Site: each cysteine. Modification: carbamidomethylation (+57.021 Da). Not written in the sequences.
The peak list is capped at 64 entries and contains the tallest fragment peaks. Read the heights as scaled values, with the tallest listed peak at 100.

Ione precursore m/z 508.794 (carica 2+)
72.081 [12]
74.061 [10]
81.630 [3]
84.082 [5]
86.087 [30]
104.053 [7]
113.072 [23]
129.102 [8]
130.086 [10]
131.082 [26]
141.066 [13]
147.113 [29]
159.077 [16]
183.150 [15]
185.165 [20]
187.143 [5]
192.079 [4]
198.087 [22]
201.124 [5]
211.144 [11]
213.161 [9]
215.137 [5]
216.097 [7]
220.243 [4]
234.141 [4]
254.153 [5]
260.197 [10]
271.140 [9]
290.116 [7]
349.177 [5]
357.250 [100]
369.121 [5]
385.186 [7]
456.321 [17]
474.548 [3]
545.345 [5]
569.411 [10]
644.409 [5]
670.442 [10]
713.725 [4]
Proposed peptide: GTGMTLVPLK (prob. 99%)
PTMs: none
Monoisotopic mass: 1015.5736 Da
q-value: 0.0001
From protein: SsrA-binding protein (smpB, Q97R56)
Residues: 100-109
Taxon: Streptococcus pneumoniae
Precursor neutral mass: 1015.573 Da
Residues the ladder does not order: G1-T2
Peak labels: {"Imm-V": 72.081, "Imm-T": 74.061, "Imm-K-NH3": 84.082, "Imm-M": 104.053, "y1-H2O": 129.102, "y1-NH3": 130.086, "a2": 131.082, "b2-H2O": 141.066, "y1": 147.113, "b2": 159.077, "PL-CO internal": 183.150, "LV-CO internal": 185.165, "b3-H2O": 198.087, "PL internal": 211.144, "LV internal": 213.161, "b3": 216.097, "y2": 260.197, "TGM internal": 290.116, "y3": 357.250, "y4": 456.321, "y5": 569.411, "y6": 670.442}

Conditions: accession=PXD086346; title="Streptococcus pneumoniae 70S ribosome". Biological source: Streptococcus pneumoniae TIGR4. Experimental condition: strain: TIGR4; material: purified 70S ribosome; extract: in-gel trypsin digest, three gel slices. The protease used was trypsin. The experiment used Q Exactive HF as its mass spectrometer.